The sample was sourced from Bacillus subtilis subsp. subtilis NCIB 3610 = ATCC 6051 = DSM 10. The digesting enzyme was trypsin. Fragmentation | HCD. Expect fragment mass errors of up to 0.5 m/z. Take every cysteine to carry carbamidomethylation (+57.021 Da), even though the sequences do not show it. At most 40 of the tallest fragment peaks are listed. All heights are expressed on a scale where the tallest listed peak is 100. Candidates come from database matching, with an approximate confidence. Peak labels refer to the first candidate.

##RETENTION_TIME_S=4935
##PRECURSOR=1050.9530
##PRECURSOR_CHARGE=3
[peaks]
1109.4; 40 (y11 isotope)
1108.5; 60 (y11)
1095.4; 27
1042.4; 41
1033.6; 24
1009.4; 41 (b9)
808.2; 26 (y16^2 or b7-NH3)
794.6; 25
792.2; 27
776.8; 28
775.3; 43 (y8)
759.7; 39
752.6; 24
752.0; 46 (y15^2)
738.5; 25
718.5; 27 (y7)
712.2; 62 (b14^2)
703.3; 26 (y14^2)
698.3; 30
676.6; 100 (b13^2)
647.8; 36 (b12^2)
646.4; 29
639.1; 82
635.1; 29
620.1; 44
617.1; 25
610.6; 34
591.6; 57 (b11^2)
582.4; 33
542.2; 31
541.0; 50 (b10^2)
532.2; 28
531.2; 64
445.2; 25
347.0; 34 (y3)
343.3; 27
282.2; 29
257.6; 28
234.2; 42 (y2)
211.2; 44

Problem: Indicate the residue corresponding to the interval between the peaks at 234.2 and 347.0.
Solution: Between the peaks lies a gap of 112.8, matching leucine or isoleucine (L/I), for which the residue mass is 113.1.

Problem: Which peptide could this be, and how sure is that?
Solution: LRPILMTAIATIGALIPLALGFEGGSQVISK
Reliability: very high, 99%

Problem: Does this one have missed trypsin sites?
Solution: Count: 0.

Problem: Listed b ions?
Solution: b9, b10, b11, b12, b13 and b14.